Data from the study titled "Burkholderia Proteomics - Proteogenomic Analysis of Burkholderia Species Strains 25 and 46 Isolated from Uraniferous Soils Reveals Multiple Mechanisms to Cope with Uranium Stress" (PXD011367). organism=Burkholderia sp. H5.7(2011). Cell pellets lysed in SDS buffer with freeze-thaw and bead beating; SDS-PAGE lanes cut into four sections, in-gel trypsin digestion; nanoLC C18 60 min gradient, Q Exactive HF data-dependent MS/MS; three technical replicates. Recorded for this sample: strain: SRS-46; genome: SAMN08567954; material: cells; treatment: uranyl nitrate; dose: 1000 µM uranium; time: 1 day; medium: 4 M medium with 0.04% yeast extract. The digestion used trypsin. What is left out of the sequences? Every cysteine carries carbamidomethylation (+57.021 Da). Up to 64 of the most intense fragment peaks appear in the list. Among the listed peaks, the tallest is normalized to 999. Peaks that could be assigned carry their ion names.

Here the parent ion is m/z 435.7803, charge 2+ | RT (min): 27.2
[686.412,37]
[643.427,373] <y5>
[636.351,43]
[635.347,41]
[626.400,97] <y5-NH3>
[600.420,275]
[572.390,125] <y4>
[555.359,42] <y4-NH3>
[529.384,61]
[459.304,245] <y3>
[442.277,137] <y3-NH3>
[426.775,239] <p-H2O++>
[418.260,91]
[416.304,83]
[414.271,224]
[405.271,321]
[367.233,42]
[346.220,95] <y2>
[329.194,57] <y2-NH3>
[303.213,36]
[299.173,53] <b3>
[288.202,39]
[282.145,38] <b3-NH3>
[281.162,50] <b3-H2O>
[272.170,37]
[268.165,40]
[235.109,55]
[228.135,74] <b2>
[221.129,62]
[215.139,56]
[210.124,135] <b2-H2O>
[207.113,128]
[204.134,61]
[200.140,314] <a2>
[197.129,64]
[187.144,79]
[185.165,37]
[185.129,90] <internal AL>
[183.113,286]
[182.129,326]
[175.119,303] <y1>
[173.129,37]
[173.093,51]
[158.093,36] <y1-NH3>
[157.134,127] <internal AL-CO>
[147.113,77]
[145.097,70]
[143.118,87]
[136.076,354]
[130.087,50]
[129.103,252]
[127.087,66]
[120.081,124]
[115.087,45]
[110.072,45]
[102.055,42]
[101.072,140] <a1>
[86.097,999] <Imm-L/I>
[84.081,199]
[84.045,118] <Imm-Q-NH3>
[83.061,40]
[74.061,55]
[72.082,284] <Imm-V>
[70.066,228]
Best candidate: QVALIK[+43.0058]R (fairly confident, 90%)
Chemical formula: C38H71N13O10; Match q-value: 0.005; Neutral mass: 869.546 Da; Residues the ladder does not order: Q1-V2